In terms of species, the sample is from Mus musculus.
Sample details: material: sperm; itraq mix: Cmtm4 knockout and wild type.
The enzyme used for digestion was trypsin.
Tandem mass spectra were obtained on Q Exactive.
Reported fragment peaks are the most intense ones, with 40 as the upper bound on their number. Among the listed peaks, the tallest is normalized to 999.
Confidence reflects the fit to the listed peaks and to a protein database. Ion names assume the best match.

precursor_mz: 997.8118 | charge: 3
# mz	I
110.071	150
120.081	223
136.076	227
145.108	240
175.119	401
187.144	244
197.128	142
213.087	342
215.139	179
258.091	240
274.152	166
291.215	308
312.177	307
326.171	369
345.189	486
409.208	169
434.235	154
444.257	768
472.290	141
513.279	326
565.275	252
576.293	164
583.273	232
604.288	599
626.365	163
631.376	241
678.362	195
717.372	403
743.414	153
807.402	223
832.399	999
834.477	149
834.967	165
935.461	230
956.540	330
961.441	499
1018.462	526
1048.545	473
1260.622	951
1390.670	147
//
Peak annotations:
mz,ion
145.108,cleaved tag
175.119,y1
187.144,internal-LT-CO
197.128,internal-LT-H2O
213.087,internal-PD
215.139,internal-LT
258.091,internal-PC[+57.0215]
326.171,internal-PDL
345.189,b2
434.235,y4
444.257,b3
565.275,y5
576.293,a4
583.273,internal-PDLQE
604.288,b4
678.362,y6
717.372,b5
807.402,y7
832.399,b6
935.461,y8
961.441,b7
1018.462,b8
1048.545,y9
1260.622,y11
Sequences that fit:
#1 [+144.1021]-AEVC[+57.0215]LDEGPC[+57.0215]LTLEPDLQEIMATSR	99%
Mods: an iTRAQ 4-plex tag on the N-terminus, carbamidomethylation on C4 and carbamidomethylation on C10; Theoretical neutral mass: 2990.4157 Da; Error: -0.7 ppm; Intensity explained: 73%; Protein match: Angiotensin-converting enzyme-like protein Ace3 (Ace3, D0G895); Organism: Mus musculus